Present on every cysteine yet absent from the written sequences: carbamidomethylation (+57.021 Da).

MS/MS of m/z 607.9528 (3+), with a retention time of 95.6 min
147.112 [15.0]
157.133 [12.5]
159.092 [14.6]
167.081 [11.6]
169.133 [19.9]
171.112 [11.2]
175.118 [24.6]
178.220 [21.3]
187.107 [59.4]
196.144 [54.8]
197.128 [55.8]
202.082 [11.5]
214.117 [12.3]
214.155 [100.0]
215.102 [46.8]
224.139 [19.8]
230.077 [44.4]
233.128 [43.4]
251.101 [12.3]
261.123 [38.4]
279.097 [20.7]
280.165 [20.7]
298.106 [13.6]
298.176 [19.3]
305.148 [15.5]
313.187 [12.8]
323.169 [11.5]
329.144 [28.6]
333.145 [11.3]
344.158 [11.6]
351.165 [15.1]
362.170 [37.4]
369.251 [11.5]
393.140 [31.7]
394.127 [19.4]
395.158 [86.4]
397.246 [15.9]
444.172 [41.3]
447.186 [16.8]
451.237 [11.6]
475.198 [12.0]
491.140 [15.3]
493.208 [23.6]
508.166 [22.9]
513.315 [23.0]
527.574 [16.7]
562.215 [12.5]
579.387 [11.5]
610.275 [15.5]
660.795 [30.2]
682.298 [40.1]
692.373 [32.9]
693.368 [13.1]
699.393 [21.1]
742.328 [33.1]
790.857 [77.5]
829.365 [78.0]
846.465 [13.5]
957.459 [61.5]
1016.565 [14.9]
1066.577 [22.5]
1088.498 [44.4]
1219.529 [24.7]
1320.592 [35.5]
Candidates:
  QIPYTMMKFACFER	very high, 99%
PTMs: only the fixed ones
Molecular formula: C82H124N20O21S3
Mass error: -2.5 ppm
Bond coverage: 10 of 13
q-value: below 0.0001
From protein: Solute carrier family 25 member 3 (SLC25A3, Q00325)
Residues: 227-240
Organism: Homo sapiens
Neutral mass: 1820.837 Da
Peak labels: 175.118 (y1), 214.155 (a2), 224.139 (b2-H2O), 333.145 (y5-NH3++), 344.158 (int. PYT-H2O), 362.170 (int. PYT), 451.237 (y3), 493.208 (int. PYTM), 527.574 (y12+++), 610.275 (y9++), 660.795 (y10++), 682.298 (y5), 742.328 (y11++), 790.857 (y12++), 829.365 (y6), 957.459 (y7), 1088.498 (y8), 1219.529 (y9), 1320.592 (y10)

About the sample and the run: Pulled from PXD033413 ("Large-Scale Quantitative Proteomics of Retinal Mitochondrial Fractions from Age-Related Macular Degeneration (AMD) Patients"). organism=Homo sapiens. Conditions of this sample: material: retinal pigment epithelium, organelle-enriched fraction; clinical group: early AMD (Minnesota Grading System stage 2). Digest: trypsin. Recorded on Orbitrap Fusion Lumos.